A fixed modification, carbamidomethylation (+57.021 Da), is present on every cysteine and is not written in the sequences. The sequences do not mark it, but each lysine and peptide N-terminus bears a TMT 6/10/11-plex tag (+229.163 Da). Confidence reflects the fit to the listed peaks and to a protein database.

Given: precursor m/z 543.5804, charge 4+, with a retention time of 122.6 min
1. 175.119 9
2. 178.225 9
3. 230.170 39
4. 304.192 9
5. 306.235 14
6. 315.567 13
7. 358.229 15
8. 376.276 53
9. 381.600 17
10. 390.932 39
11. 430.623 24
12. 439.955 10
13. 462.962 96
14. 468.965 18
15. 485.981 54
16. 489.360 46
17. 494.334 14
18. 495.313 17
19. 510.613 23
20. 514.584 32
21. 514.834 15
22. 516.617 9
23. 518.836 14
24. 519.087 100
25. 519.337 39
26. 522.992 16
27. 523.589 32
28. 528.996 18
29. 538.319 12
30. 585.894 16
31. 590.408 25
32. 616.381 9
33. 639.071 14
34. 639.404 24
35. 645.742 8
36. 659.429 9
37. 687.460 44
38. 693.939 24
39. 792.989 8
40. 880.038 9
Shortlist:
1. KKPEFS[+79.9663]PTLK (firm)
Calculated monoisotopic mass: 2170.2938 Da; Intensity explained: 47%; Protein's organism: Mus musculus; Order not shown by the fragments: K1-K2, P3-E4
Fragment matches:
1. 175.119 9 "none"
2. 178.225 9 "none"
3. 230.170 39 "intact tag"
4. 304.192 9 "none"
5. 306.235 14 "none"
6. 315.567 13 "b(2) 3+"
7. 358.229 15 "none"
8. 376.276 53 "y(1)"
9. 381.600 17 "none"
10. 390.932 39 "b(4) 3+"
11. 430.623 24 "none"
12. 439.955 10 "b(5) 3+"
13. 462.962 96 "none"
14. 468.965 18 "none"
15. 485.981 54 "none"
16. 489.360 46 "y(2)"
17. 494.334 14 "none"
18. 495.313 17 "none"
19. 510.613 23 "none"
20. 514.584 32 "none"
21. 514.834 15 "none"
22. 516.617 9 "none"
23. 518.836 14 "none"
24. 519.087 100 "prec-H3PO4 4+"
25. 519.337 39 "prec-H3PO4 4+ isotope"
26. 522.992 16 "none"
27. 523.589 32 "none"
28. 528.996 18 "none"
29. 538.319 12 "none"
30. 585.894 16 "b(4) 2+"
31. 590.408 25 "y(3)"
32. 616.381 9 "none"
33. 639.071 14 "none"
34. 639.404 24 "none"
35. 645.742 8 "none"
36. 659.429 9 "b(5) 2+"
37. 687.460 44 "y(4)"
38. 693.939 24 "b(6)-H3PO4 2+"
39. 792.989 8 "b(8)-H3PO4 2+"
40. 880.038 9 "none"

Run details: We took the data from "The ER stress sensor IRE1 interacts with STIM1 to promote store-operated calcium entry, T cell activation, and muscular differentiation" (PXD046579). This one is from Mus musculus. Sample details: strain: mouse embryonic fibroblasts; material: cells; medium: 25 mM glucose medium; extract: Fe-NTA phosphopeptide enrichment; mixed genotypes: IRE1 knockout and IRE1 knockout with IRE1-HA re-expression. The proteins underwent trypsin digestion. Spectra were acquired by HCD fragmentation; the instrument was Orbitrap Fusion Lumos.